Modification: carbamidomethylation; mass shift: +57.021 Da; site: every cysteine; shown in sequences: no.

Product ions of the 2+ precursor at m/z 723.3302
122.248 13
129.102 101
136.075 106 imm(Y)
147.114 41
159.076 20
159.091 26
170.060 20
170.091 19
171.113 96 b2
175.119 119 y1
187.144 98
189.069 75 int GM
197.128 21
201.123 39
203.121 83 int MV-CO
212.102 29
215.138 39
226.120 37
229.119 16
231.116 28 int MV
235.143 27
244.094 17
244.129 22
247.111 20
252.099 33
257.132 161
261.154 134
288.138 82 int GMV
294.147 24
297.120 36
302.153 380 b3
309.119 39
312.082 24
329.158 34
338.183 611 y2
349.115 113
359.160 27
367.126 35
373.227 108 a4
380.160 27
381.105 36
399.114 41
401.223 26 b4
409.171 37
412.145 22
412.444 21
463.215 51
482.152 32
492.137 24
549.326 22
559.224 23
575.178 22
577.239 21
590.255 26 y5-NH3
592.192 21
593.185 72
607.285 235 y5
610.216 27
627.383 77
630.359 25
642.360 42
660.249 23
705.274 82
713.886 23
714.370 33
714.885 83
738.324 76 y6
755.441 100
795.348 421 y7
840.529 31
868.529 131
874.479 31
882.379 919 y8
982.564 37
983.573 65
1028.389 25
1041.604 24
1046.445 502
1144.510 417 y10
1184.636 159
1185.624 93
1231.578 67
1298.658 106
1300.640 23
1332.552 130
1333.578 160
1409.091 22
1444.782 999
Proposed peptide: IGMVYSGMGPDYR
Conf.: very strong
Competing matches: none
Modifications: none | Elemental formula: C63H96N16O19S2 | Precursor mass error: -1.4 ppm | Backbone bonds with an ion: 9 of 12 | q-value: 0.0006 | Precursor neutral mass: 1444.646 Da | Residues the ladder does not order: I1-G2, G9-D11

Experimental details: Organisms in this study: Spodoptera frugiperda and Trichoplusia ni. The digestion used trypsin. Fragment peaks have been charge-reduced to 1+ wherever their charge could be determined.